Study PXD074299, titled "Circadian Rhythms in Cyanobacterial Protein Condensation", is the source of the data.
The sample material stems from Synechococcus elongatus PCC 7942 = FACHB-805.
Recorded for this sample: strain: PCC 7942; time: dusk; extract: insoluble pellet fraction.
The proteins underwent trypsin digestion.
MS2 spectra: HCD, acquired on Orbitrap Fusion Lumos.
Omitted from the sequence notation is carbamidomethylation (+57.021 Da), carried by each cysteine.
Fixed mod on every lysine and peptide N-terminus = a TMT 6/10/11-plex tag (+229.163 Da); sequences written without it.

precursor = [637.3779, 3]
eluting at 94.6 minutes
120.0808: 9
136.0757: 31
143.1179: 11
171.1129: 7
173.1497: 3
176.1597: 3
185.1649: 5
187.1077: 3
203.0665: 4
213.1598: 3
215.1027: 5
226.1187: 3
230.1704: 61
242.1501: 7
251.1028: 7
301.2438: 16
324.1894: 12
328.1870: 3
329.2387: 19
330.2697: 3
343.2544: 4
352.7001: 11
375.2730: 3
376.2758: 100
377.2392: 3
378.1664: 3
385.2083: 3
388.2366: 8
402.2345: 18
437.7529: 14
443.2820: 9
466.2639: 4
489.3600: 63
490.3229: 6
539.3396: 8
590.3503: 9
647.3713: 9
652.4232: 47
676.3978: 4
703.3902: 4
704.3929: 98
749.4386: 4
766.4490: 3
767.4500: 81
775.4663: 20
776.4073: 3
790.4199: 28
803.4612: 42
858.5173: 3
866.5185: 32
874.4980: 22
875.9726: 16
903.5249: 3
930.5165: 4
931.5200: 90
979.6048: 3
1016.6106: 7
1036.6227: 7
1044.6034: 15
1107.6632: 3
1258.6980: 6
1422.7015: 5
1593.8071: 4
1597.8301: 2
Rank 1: VGGFGGVAGLVDYLK
Probability: 0.99
Mods: only the fixed ones | Molecular formula: C84[13C]8H146N18[15N]2O23 | Monoisotopic mass: 1909.1079 Da | Matched intensity: 82% | Bond coverage: 13 of 14 | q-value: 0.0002 | Protein match: Precorrin-6A reductase (Synpcc7942_0021, Q31SB6) | Residues: 48-62 | Measured neutral mass: 1909.112 Da | Stretches of unproven order: none
Fragment matches: y1 = 376.2758; y2 = 489.3600; y3 = 652.4232; y4 = 767.4500; y5 = 866.5185; y6 = 979.6048; y7 = 1036.6227; y8 = 1107.6632; b1 = 329.2387; b3 = 443.2820; b4 = 590.3503; b5 = 647.3713; b6 = 704.3929; b7 = 803.4612; b8 = 874.4980; b9 = 931.5200; b10 = 1044.6034; b12 = 1258.6980; y4-H2O = 749.4386; a1 = 301.2438; a6 = 676.3978; a7 = 775.4663; a9 = 903.5249; a10 = 1016.6106; VA-CO internal = 143.1179; VA internal = 171.1129; LV-CO internal = 185.1649; VD-CO internal = 187.1077; LV internal = 213.1598; VD internal = 215.1027; AGL internal = 242.1501; LVD internal = 328.1870; VDY internal = 378.1664; GLVD internal = 385.2083; immonium F = 120.0808; immonium Y = 136.0757; whole tag = 230.1704